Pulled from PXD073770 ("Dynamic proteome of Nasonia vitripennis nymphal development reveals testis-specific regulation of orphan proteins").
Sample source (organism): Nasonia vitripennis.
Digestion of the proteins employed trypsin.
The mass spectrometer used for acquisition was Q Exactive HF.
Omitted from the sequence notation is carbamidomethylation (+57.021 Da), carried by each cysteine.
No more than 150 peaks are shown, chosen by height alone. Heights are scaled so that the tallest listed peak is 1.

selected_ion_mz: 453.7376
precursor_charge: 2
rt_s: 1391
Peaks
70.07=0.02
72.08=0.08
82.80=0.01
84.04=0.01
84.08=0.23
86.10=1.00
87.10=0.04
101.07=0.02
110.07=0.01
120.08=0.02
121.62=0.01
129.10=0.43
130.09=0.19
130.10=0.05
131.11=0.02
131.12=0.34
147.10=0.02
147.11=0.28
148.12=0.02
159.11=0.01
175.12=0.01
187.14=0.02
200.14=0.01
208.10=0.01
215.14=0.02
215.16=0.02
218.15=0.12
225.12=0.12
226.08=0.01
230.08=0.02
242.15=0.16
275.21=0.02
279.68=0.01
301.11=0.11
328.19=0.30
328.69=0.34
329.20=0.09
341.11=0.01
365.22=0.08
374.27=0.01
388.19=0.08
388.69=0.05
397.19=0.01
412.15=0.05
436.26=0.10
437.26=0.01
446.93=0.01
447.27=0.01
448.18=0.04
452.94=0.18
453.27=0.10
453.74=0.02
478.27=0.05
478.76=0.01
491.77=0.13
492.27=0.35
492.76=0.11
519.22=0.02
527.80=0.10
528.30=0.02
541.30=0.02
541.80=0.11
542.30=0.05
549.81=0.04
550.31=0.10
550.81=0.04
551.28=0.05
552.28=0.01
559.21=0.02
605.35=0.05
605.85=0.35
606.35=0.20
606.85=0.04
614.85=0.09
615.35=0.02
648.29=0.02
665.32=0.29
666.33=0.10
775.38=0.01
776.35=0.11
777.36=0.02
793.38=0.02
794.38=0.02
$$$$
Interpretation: LQNDAFAK
Confidence in the match: 99%
Other candidates: nothing close
PTMs: none
Calculated mass: 905.4607 Da
Precursor mass error: -0.0 ppm
Explained intensity: 56%
Protein match: Uncharacterized protein (100679541, A0A7M7GDR0)
Location: 80-87
Interpreted peaks: imm L/I 86.10 | y1-H2O+ 129.10 | a3+ 328.19 | y6+ 665.32 | y1+ 147.11 | imm K-NH3 84.08 | y1-NH3+ 130.09 | b2+ 242.15 | y2+ 218.15 | b2-NH3+ 225.12 | int NDA 301.11 | y7-NH3+ 776.35 | y4+ 436.26 | y6+ iso1 666.33 | a3+ iso1 329.20 | y3+ 365.22 | y7-H2O++ 388.19 | y5+ 551.28 | y7-H2O++ iso1 388.69 | y1-H2O+ iso1 130.10 | int NDAF 448.18 | imm L/I iso1 87.10 | y7+ 793.38 | y1+ iso1 148.12 | int ND 230.08 | y7-NH3+ iso1 777.36 | imm Q 101.07 | y7+ iso1 794.38 | y6-NH3+ 648.29 | p++ 453.74 | imm F 120.08 | y7-H2O+ 775.38 | y4+ iso1 437.26 | y5+ iso1 552.28 | y7++ 397.19 | y2-H2O+ 200.14 | imm Q-NH3 84.04